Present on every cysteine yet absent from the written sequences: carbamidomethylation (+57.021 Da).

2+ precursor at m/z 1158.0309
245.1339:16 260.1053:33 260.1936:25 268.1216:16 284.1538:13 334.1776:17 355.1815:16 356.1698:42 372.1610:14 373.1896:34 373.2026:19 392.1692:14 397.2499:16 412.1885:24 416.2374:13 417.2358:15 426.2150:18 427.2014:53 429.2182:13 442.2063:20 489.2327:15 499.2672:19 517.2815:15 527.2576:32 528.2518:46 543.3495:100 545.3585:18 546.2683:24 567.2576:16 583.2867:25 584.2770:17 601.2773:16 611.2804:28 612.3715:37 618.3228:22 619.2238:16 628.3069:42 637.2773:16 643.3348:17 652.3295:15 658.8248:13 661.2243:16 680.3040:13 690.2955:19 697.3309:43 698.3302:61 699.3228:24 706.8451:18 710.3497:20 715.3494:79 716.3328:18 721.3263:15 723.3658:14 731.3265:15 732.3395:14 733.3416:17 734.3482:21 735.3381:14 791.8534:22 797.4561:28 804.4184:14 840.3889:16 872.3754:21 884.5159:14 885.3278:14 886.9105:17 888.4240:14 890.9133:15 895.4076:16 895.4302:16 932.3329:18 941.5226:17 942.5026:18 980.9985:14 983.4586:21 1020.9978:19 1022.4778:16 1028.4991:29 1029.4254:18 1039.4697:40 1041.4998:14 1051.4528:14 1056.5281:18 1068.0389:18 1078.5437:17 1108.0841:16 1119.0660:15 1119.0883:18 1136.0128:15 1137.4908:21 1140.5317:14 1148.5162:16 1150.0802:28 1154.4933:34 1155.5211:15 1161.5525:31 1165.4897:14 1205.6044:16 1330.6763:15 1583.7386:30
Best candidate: QMLATTSPALM[Oxidation]N[Deamidated]GSGQS[Phospho]PSVLK
Confidence: 85%
Not ruled out: something else (confidence 15%)
Elemental formula: C93H160N25O37PS2 | Calculated monoisotopic mass: 2314.0586 Da | Explained intensity: 40% | Bond coverage: 9 of 21 | Neutral mass: 2314.047 Da | Stretches of unproven order: Q1-M2, A4-S7, P8-M11, G13-S14, G15-Q16, P18-V20, L21-K22
Assigned peaks: 260.19 -> y2; 543.35 -> y5; 710.35 -> y6; 895.43 -> y8; 1039.47 -> y10; 1154.49 -> y11; 791.85 -> y15^2+; 1028.50 -> y20^2+; 260.11 -> b2; 373.19 -> b3; 733.34 -> b7; 1161.55 -> b11; 612.37 -> y6-H3PO4; 797.46 -> y8-H3PO4; 941.52 -> y10-H3PO4; 1056.53 -> y11-H3PO4; 1137.49 -> y11-NH3; 658.82 -> y13-H3PO4^2+; 355.18 -> b3-H2O; 356.17 -> b3-NH3; 426.22 -> b4-H2O; 427.20 -> b4-NH3; 527.26 -> b5-H2O; 528.25 -> b5-NH3; 628.31 -> b6-H2O; 715.35 -> b7-H2O; 716.33 -> b7-NH3

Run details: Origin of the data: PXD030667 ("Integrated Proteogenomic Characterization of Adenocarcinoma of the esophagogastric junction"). The sample was obtained from Homo sapiens. Cleavage enzyme: trypsin. MS instrument: autoflex.